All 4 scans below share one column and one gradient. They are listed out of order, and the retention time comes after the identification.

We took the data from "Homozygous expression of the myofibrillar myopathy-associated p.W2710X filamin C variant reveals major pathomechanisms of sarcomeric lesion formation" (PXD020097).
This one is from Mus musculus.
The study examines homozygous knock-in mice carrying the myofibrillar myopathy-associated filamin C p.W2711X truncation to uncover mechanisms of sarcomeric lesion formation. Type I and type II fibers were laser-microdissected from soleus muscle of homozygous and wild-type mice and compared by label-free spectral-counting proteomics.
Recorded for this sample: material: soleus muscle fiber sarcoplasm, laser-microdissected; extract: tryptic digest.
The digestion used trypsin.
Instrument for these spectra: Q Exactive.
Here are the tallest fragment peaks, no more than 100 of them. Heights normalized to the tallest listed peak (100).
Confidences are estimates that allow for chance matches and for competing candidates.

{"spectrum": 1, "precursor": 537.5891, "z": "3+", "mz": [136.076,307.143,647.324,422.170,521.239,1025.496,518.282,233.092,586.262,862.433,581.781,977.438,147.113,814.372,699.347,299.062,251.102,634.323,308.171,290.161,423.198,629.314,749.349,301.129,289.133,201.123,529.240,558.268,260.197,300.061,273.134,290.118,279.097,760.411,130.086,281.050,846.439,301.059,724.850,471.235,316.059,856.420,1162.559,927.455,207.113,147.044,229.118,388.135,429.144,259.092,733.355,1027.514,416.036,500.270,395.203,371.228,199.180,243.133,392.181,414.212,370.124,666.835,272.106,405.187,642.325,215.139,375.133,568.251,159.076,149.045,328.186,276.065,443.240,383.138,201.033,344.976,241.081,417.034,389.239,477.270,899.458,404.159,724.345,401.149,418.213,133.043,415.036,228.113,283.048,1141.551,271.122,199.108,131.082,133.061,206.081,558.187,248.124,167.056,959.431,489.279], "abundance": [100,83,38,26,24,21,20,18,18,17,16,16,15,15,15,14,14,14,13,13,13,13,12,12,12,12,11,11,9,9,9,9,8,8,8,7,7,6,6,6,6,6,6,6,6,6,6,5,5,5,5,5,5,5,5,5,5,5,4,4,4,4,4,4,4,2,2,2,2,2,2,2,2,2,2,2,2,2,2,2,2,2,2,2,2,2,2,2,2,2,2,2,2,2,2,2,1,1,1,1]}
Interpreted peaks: 147.113 is y(1) +K, 307.143 is y(2) +C[Carbamidomethyl], 422.170 is y(3) +D, 521.239 is y(4) +V, 634.323 is y(5) +I, 749.349 is y(6) +D, 862.433 is y(7) +L, 1025.496 is y(8) +Y, 1162.559 is y(9) +H, 581.781 is y(9)^2+, 666.835 is y(11)^2+ +GI, 724.345 is y(12)^2+ +D, 279.097 is b(2) +YD, 586.262 is b(5) +GIH, 977.438 is b(8) +YLD, 130.086 is y(1)-NH3, 289.133 is y(2)-H2O, 290.118 is y(2)-NH3, 404.159 is y(3)-H2O, 629.314 is y(10)-H2O^2+, 568.251 is b(5)-H2O, 959.431 is b(8)-H2O, 251.102 is a(2), 558.268 is a(5), 201.123 is LD-CO internal, 229.118 is LD internal, 273.134 is HY-CO internal, 276.065 is DC[Carbamidomethyl] internal, 301.129 is HY internal, 308.171 is GIH internal, 328.186 is DIV internal, 375.133 is VDC[Carbamidomethyl] internal, 392.181 is YLD internal, 414.212 is IHY internal, 423.198 is DGIH internal, 471.235 is GIHY internal, 529.240 is HYLD internal, 133.043 is Imm-C(cam), 136.076 is Imm-Y
Top hit: YDGIHYLDIVDC[Carbamidomethyl]K
Chance of being right: 0.99
RT: 64.8 min

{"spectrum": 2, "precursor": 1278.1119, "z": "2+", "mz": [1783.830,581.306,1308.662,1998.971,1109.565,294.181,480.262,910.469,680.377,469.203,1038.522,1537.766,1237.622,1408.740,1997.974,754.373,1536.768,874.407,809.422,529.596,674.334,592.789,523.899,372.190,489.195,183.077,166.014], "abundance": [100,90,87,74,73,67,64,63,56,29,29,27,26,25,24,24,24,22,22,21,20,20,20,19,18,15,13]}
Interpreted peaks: 294.181 is y(2) +FK, 480.262 is y(3) +W, 581.306 is y(4) +T, 680.377 is y(5) +V, 809.422 is y(6) +E, 910.469 is y(7) +T, 1038.522 is y(8) +Q, 1109.565 is y(9) +A, 1237.622 is y(10) +Q, 1308.662 is y(11) +A, 1536.768 is y(13) +EV, 1783.830 is y(15) +SC[Carbamidomethyl], 1997.974 is y(17) +TL, 183.077 is b(2)-H2O, 469.203 is b(6)-H2O, 754.373 is b(9)-H2O, 1537.766 is y(13) M+1
Top hit: AEAGASATLSC[Carbamidomethyl]EVAQAQTEVTWFK
Chance of being right: 0.99
RT: 82.5 min

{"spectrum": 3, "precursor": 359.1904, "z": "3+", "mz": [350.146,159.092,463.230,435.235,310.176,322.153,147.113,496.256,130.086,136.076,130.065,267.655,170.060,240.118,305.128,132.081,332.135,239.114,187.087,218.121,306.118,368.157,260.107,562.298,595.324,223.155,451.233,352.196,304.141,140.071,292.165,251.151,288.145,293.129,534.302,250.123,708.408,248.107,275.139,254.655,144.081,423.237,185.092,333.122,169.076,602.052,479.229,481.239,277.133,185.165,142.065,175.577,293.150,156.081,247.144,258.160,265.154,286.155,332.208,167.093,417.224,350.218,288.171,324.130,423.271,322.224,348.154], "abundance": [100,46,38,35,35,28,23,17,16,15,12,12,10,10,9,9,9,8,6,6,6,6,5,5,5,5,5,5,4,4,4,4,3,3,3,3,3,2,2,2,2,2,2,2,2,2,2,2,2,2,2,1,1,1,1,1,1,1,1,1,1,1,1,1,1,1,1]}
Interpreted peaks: 147.113 is y(1) +K, 310.176 is y(2) +Y, 496.256 is y(3) +W, 595.324 is y(4) +V, 708.408 is y(5) +I, 423.237 is y(6)^2+ +H, 368.157 is b(3) +ETH, 481.239 is b(4) +I, 130.086 is y(1)-NH3, 292.165 is y(2)-H2O, 293.150 is y(2)-NH3, 479.229 is y(3)-NH3, 240.118 is y(3)-NH3^2+, 350.146 is b(3)-H2O, 175.577 is b(3)-H2O^2+, 463.230 is b(4)-H2O, 562.298 is b(5)-H2O, 223.155 is HI-CO internal, 239.114 is TH internal, 251.151 is HI internal, 258.160 is VW-CO internal, 286.155 is VW internal, 350.218 is HIV internal, 352.196 is THI internal, 136.076 is Imm-Y, 159.092 is Imm-W
Top hit: ETHIVWYK
Chance of being right: 0.99
RT: 37.6 min

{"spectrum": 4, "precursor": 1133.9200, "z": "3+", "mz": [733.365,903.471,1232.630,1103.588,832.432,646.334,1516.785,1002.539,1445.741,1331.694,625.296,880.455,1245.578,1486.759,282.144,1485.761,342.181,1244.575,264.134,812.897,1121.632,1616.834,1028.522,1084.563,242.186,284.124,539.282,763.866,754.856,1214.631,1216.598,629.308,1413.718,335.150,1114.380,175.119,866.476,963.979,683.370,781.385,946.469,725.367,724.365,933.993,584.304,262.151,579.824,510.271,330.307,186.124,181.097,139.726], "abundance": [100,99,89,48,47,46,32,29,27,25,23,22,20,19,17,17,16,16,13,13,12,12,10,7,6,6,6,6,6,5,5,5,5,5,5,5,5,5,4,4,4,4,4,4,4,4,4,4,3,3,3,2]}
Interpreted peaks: 175.119 is y(1) +R, 335.150 is y(2) +C[Carbamidomethyl], 646.334 is y(5) +PTI, 733.365 is y(6) +S, 832.432 is y(7) +V, 903.471 is y(8) +A, 1002.539 is y(9) +V, 1103.588 is y(10) +T, 1232.630 is y(11) +E, 1331.694 is y(12) +V, 1445.741 is y(13) +N, 1516.785 is y(14) +A, 242.186 is b(2) +LK, 866.476 is b(8), 1121.632 is b(11) +VGV, 1485.761 is b(14) +FGC[Carbamidomethyl], 1084.563 is b(21)^2+, 629.308 is y(5)-NH3, 284.124 is PAD internal, 342.181 is PPF internal, 510.271 is PPFPA internal, 539.282 is PADVGV internal, 584.304 is PTTVAN internal, 625.296 is PPFPAD internal, 1486.759 is b(14) M+1
Top hit: LKPPFPADVGVFGC[Carbamidomethyl]PTTVANVETVAVSPTIC[Carbamidomethyl]R
Chance of being right: 0.99
RT: 90.0 min